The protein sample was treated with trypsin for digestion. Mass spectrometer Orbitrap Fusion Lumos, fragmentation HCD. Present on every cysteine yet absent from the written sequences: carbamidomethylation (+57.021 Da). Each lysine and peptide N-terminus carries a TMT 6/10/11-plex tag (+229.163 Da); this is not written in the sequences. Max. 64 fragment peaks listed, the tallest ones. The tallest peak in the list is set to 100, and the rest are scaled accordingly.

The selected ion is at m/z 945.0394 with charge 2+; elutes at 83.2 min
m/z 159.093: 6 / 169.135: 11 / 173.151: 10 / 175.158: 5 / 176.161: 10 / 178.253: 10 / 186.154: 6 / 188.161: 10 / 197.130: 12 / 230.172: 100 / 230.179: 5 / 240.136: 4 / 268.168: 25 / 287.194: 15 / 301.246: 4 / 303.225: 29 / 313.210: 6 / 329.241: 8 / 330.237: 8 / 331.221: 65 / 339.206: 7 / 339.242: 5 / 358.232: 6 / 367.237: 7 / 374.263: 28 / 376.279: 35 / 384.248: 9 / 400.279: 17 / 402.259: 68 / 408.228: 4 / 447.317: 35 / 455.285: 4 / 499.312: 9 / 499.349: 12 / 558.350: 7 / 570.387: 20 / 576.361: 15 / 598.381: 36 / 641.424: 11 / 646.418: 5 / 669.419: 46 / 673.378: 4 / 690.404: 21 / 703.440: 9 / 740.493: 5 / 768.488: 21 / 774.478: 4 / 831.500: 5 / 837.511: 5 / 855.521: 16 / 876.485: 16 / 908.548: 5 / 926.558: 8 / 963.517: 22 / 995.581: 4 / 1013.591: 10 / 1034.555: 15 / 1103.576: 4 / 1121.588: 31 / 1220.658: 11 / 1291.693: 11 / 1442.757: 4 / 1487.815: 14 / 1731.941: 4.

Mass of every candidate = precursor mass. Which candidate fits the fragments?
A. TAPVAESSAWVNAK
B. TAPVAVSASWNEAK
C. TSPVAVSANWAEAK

Choose B, TAPVAVSASWNEAK. Looking at matched b and y ions, we get 11 for A, 21 for B and 5 for C.

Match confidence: 99%
Ions assigned: 376.279: y1; 447.317: y2; 576.361: y3; 690.404: y4; 876.485: y5; 963.517: y6; 1034.555: y7; 1121.588: y8; 1220.658: y9; 1291.693: y10; 1487.815: y12; 331.221: b1; 402.259: b2; 499.312: b3; 598.381: b4; 669.419: b5; 768.488: b6; 855.521: b7; 926.558: b8; 1013.591: b9; 1442.757: b12; 558.350: y3-H2O; 673.378: y4-NH3; 1103.576: y8-H2O; 384.248: b2-H2O; 837.511: b7-H2O; 908.548: b8-H2O; 995.581: b9-H2O; 303.225: a1; 374.263: a2; 570.387: a4; 641.424: a5; 740.493: a6; 169.135: internal PV-CO; 197.130: internal PV; 268.168: internal APV; 339.206: internal APVA; 367.237: internal PVAV; 159.093: immonium W; 230.172: tag ion